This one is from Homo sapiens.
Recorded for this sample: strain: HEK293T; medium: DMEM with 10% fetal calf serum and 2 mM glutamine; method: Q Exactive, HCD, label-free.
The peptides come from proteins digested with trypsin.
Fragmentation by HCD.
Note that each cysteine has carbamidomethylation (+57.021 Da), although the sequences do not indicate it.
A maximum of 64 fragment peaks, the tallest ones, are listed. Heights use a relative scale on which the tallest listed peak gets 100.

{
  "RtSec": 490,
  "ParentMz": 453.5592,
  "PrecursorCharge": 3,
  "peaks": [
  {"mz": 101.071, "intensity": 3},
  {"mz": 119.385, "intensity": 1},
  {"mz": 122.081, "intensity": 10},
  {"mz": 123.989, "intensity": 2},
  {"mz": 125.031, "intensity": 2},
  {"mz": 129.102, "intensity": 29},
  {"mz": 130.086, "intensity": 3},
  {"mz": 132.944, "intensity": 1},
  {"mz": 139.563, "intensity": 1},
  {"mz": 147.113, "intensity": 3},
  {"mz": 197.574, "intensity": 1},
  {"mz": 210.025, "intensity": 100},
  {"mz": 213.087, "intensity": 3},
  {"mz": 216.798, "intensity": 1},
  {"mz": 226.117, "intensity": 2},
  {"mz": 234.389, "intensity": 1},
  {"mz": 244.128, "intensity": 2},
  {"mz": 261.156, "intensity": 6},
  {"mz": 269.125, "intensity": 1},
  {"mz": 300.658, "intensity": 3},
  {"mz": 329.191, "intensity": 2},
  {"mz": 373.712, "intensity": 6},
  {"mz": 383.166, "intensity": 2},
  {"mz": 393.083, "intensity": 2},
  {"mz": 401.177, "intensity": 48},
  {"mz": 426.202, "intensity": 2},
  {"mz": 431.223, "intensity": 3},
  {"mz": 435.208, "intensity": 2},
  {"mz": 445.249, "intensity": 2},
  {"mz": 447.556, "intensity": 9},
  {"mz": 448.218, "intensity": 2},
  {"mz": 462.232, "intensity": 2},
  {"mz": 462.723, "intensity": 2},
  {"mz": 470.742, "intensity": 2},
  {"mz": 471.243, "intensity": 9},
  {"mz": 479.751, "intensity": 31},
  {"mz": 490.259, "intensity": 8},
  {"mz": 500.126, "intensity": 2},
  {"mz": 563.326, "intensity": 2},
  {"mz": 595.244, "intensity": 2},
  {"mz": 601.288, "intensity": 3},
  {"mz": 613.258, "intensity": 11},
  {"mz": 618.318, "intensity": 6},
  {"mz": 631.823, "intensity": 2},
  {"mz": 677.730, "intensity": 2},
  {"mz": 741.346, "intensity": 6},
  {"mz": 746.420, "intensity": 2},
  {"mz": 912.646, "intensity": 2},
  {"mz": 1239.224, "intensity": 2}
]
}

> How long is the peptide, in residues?
It contains 11 residues.

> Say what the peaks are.
y1 = 147.113; y2 = 261.156; y4 = 490.259; y5 = 618.318; y6 = 746.420; y6(2+) = 373.712; y7(2+) = 431.223; y8(2+) = 479.751; b3 = 401.177; b5 = 613.258; b6 = 741.346; b7(2+) = 435.208; y1-18 = 129.102; y1-17 = 130.086; y2-17 = 244.128; y5-17 = 601.288; y5-18(2+) = 300.658; y8-18(2+) = 470.742; y8-17(2+) = 471.243; b2-17 = 269.125; b3-18 = 383.166; b5-18 = 595.244; b7-18(2+) = 426.202; prec-18(3+) = 447.556; internal DP = 213.087; Imm-Q = 101.071

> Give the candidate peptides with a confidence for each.
ERDPDKQTQNK
Match confidence: near certain, 99%
Other contenders: none close